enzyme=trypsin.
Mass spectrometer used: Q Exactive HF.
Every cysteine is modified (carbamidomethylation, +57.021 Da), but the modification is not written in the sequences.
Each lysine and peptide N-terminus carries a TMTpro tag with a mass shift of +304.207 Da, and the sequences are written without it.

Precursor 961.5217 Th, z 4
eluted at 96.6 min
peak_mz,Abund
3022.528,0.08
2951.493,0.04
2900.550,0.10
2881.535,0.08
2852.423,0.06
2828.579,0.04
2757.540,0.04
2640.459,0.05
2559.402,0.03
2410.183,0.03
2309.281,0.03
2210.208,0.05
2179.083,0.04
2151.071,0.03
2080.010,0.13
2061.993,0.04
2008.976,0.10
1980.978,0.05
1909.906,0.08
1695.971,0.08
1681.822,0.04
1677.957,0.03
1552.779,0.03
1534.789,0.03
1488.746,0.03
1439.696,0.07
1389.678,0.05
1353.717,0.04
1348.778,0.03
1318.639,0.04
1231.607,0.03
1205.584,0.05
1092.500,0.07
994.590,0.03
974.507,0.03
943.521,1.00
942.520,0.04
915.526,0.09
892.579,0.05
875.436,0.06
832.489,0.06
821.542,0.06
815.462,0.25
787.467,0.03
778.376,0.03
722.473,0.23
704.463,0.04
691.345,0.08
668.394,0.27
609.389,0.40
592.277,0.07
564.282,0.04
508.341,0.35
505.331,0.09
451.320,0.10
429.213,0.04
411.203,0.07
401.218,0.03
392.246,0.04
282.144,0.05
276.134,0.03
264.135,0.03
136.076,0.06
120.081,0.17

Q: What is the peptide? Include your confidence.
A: SIYFQPPSFYVSAQDLPHIENGGVAVLTGK, secure

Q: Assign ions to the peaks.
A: 451.320 [y1] | 508.341 [y2] | 609.389 [y3] | 722.473 [y4] | 821.542 [y5] | 892.579 [y6] | 1348.778 [y11] | 1695.971 [y14] | 2210.208 [y19] | 2309.281 [y20] | 1353.717 [y23++] | 2900.550 [y25] | 392.246 [b1] | 505.331 [b2] | 668.394 [b3] | 815.462 [b4] | 943.521 [b5] | 1534.789 [b10] | 2852.423 [b23] | 2951.493 [b24] | 3022.528 [b25] | 704.463 [y4-H2O] | 1677.957 [y14-H2O] | 1389.678 [b22-NH3++] | 1552.779 [b26-NH3++] | 787.467 [a4] | 915.526 [a5] | 264.135 [int PPS-H2O] | 276.134 [int FQ] | 282.144 [int PPS] | 429.213 [int PPSF] | 592.277 [int PPSFY] | 691.345 [int PPSFYV] | 120.081 [imm F] | 136.076 [imm Y]

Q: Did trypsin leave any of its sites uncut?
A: Zero.

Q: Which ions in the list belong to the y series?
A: y1, y2, y3, y4, y5, y6, y11, y14, y19, y20, y23 and y25.

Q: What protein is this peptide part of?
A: Apoptosis-inducing factor 1, mitochondrial (Aifm1, Q9JM53), residues 201 to 230.